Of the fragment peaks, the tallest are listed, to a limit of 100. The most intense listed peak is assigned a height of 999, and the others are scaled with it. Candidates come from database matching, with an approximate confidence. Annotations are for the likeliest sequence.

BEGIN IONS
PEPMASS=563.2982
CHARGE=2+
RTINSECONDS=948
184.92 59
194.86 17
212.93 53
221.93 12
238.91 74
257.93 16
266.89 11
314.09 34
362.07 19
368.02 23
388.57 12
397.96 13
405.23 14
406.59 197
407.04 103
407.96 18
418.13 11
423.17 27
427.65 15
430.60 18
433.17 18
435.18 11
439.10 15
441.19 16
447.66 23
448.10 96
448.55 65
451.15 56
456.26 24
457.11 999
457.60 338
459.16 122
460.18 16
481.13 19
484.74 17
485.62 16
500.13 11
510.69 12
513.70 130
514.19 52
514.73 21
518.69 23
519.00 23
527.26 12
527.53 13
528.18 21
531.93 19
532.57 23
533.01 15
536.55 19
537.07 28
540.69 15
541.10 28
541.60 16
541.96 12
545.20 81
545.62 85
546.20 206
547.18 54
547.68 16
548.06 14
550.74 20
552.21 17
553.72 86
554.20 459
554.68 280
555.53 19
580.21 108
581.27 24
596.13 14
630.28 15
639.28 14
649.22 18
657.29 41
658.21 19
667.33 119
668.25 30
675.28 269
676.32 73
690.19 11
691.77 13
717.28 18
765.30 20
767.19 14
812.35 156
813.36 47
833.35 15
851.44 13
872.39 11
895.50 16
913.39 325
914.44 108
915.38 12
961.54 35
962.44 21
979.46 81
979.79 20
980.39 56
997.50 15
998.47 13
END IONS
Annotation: 459.16 is y4+ | 546.20 is y5+ +S | 675.28 is y6+ +E | 812.35 is y7+ +H | 406.59 is y7++ | 913.39 is y8+ +T | 457.11 is y8++ | 513.70 is y9++ +I | 314.09 is b3+ +VIT | 451.15 is b4+ +H | 580.21 is b5+ +E | 667.33 is b6+ +S | 979.46 is b9+ +PSQ | 528.18 is y5-H2O+ | 657.29 is y6-H2O+ | 961.54 is b9-H2O+ | 423.17 is a4+ | 554.20 is precursor-H2O++ | 460.18 is y4+ isotope | 547.18 is y5+ isotope | 581.27 is b5+ isotope | 658.21 is y6-H2O+ isotope | 668.25 is b6+ isotope | 676.32 is y6+ isotope | 813.36 is y7+ isotope | 914.44 is y8+ isotope
Candidate: VITHESPSQK [almost certain]
Mods: none | Chemical formula: C48H80N14O17 | Mass error: -0.7 ppm | Explained intensity: 61% | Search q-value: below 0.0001 | Order not fixed by the main ion series: P7-Q9

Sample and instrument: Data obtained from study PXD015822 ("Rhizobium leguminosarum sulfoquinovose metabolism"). Derived from Rhizobium cf. leguminosarum. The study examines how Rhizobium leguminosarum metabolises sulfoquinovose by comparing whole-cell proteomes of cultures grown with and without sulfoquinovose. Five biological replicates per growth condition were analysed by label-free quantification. Recorded for this sample: material: whole cell lysate; treatment: sulfoquinovose. The sample was digested using trypsin. Instrument = LTQ Orbitrap Elite; fragmentation = CID. Fragment m/z values are accurate only to about 0.5.